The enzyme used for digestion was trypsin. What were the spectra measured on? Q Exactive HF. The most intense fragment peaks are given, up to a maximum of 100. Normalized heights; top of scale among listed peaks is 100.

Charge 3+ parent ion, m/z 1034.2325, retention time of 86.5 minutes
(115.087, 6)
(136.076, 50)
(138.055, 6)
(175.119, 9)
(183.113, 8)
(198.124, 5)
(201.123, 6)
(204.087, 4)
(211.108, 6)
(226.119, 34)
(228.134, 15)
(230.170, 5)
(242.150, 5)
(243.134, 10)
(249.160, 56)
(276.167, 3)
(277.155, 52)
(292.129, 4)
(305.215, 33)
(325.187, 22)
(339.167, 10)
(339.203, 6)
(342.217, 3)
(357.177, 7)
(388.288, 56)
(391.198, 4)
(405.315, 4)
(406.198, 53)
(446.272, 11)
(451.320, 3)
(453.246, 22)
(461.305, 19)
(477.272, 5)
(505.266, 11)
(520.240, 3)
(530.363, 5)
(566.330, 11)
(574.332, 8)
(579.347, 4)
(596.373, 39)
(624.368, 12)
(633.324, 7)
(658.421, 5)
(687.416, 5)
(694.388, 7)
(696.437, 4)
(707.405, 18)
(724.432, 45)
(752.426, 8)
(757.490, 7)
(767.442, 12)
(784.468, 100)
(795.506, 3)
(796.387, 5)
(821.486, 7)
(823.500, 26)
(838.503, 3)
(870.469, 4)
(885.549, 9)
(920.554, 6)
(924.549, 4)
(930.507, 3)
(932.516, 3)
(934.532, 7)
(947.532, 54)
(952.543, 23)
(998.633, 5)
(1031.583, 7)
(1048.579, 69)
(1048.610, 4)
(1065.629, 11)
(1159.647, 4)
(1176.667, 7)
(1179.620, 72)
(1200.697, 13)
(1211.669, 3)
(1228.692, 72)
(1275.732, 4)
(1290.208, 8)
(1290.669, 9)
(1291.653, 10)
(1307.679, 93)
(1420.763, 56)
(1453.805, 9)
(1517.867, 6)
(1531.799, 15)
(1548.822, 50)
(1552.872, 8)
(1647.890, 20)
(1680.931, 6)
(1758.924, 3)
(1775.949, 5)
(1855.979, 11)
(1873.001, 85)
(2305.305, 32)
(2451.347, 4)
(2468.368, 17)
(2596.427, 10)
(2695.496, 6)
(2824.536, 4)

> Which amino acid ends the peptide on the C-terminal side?
R, that is, arginine.

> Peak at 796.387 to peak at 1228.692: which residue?
The residue mass of lysine (K) with a TMTpro tag is 432.302, which matches the gap of 432.305.

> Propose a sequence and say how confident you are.
YLEVQYK(tmtpro)PQVQIQMTYPLQGLTR
How sure: 0.99

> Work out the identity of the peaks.
175.119 -> y(1), 276.167 -> y(2), 446.272 -> y(4), 574.332 -> y(5), 687.416 -> y(6), 784.468 -> y(7), 947.532 -> y(8), 1048.579 -> y(9), 1179.620 -> y(10), 1307.679 -> y(11), 1420.763 -> y(12), 1548.822 -> y(13), 1647.890 -> y(14), 1775.949 -> y(15), 1873.001 -> y(16), 2305.305 -> y(17), 2468.368 -> y(18), 2596.427 -> y(19), 2695.496 -> y(20), 2824.536 -> y(21), 277.155 -> b(2), 406.198 -> b(3), 505.266 -> b(4), 633.324 -> b(5), 796.387 -> b(6), 1228.692 -> b(7), 1453.805 -> b(9), 1552.872 -> b(10), 1680.931 -> b(11), 767.442 -> y(7)-NH3, 930.507 -> y(8)-NH3, 1531.799 -> y(13)-NH3, 1758.924 -> y(15)-NH3, 1855.979 -> y(16)-NH3, 2451.347 -> y(18)-NH3, 1290.208 -> y(19)-NH3^2+, 1211.669 -> b(7)-NH3, 952.543 -> b(13)-H2O^2+, 249.160 -> a(2), 477.272 -> a(4), 1200.697 -> a(7), 198.124 -> int PQ-CO, 226.119 -> int PQ, 228.134 -> int VQ, 242.150 -> int QI, 243.134 -> int LE, 292.129 -> int QY, 325.187 -> int PQV, 339.167 -> int EVQ-H2O, 339.203 -> int PLQ, 357.177 -> int EVQ, 391.198 -> int VQY, 453.246 -> int PQVQ, 520.240 -> int EVQY, 530.363 -> int K(tmtpro)P, 566.330 -> int PQVQI, 596.373 -> int YK(tmtpro), 658.421 -> int K(tmtpro)PQ, 694.388 -> int PQVQIQ, 724.432 -> int QYK(tmtpro), 757.490 -> int K(tmtpro)PQV, 821.486 -> int QYK(tmtpro)P, 823.500 -> int VQYK(tmtpro), 136.076 -> imm. Y, 305.215 -> whole tag

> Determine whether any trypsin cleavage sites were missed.
No site was missed.

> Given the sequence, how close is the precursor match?
m/z (calc) = 1034.2323; error = +0.2 ppm.

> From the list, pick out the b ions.
b2, b3, b4, b5, b6, b7, b9, b10 and b11.

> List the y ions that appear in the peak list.
y1, y2, y4, y5, y6, y7, y8, y9, y10, y11, y12, y13, y14, y15, y16, y17, y18, y19, y20 and y21.